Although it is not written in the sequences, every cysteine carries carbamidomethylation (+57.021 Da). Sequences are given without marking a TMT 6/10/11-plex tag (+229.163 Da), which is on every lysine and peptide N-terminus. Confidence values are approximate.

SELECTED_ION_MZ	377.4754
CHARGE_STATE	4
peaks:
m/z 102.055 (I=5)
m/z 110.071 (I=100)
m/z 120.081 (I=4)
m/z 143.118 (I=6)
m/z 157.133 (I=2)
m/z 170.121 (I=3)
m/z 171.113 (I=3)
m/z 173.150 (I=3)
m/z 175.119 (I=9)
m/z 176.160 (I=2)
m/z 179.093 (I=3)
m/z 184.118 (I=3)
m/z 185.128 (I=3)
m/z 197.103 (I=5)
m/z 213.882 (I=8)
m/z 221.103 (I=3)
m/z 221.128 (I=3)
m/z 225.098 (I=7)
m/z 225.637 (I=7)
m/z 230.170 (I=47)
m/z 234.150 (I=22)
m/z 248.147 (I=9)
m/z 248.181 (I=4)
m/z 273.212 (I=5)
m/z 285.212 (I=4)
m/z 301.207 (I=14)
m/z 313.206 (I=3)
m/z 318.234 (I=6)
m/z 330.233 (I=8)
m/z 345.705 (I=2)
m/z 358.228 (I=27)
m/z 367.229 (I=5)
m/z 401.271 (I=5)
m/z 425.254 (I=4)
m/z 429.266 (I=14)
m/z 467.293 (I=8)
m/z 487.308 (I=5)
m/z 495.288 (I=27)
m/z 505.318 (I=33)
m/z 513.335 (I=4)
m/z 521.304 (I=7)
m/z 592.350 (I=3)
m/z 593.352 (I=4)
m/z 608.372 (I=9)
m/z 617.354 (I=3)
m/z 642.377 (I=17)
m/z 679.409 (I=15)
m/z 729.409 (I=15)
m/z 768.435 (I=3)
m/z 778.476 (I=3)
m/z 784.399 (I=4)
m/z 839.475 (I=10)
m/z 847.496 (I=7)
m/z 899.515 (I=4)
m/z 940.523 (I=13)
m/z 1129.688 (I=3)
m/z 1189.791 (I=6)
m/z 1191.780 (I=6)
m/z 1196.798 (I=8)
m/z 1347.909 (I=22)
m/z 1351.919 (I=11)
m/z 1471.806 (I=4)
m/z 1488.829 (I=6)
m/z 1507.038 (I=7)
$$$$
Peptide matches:
1. QHLAVSHEK	0.99
Theoretical neutral mass: 1505.8720 Da
Mass error: +0.3 ppm
Cleavages seen: 7 of 8
Precursor neutral mass: 1505.872 Da
Stretches of unproven order: E8-K9
Peak annotations: immonium H = 110.071, intact tag = 230.170, y2 = 505.318, b1 = 358.228, b2 = 495.288, y3 = 642.377, b4 = 679.409, y4 = 729.409, b3 = 608.372, b2++ = 248.147, a1 = 330.233, a2 = 467.293, int. SH = 225.098, b6-H2O = 847.496, int. AV-CO = 143.118, immonium E = 102.055, y2-H2O = 487.308, int. SH-CO = 197.103, y6 = 899.515, b5 = 778.476, int. LA = 185.128, int. AV = 171.113, int. LA-CO = 157.133

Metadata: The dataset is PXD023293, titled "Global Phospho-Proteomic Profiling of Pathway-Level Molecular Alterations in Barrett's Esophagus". The sample was sourced from Homo sapiens. Sample conditions: material: esophageal biopsy; multiplexed: Barrett's esophagus, paired adjacent normal and non-Barrett's control biopsies. The proteins were cleaved with trypsin. Spectra from Q Exactive HF-X. Note that fragments of known charge are reported as if singly charged.